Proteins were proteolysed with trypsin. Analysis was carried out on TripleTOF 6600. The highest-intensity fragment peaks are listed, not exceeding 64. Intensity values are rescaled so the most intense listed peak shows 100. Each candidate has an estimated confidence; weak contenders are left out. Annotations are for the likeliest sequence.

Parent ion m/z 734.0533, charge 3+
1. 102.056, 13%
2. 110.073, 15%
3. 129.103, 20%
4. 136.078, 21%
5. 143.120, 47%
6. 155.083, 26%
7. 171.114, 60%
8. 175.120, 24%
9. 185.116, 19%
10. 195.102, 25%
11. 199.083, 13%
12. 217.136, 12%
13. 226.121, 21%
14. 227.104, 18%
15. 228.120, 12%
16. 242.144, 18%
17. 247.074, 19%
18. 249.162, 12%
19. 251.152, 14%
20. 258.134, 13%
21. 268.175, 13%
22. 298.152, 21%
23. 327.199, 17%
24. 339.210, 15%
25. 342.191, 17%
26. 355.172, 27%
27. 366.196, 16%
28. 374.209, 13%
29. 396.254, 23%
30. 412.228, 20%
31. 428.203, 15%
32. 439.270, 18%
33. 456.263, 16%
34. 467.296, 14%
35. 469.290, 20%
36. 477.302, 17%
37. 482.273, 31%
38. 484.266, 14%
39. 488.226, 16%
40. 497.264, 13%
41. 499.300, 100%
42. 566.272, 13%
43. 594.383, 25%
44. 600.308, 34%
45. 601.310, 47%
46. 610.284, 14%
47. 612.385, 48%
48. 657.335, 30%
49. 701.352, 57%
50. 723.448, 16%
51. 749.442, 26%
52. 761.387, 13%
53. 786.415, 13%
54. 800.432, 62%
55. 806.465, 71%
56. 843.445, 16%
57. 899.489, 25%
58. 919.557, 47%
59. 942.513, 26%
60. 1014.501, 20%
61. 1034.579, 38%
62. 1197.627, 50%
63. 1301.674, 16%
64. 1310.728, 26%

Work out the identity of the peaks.
- Imm-E, 102.056
- a2, 143.120
- b2, 171.114
- y1, 175.120
- y3, 374.209
- b5, 488.226
- y5, 600.308
- b6, 601.310
- y6, 701.352
- b8, 786.415
- y7, 800.432
- b9, 843.445
- y8, 899.489
- b10, 942.513
- b13, 1301.674

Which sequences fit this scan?
GLADMLKGGVIMDVVTPEQAR - 99%
Another precursor seems to contribute: LGSPGLKVVESNEDSLLYDIGHLPGAVR/4 at m/z 734.64, with y5 499.300, y6 612.385, y7 749.442, y8 806.465, y9 919.557, y10 1034.579, y12 1310.728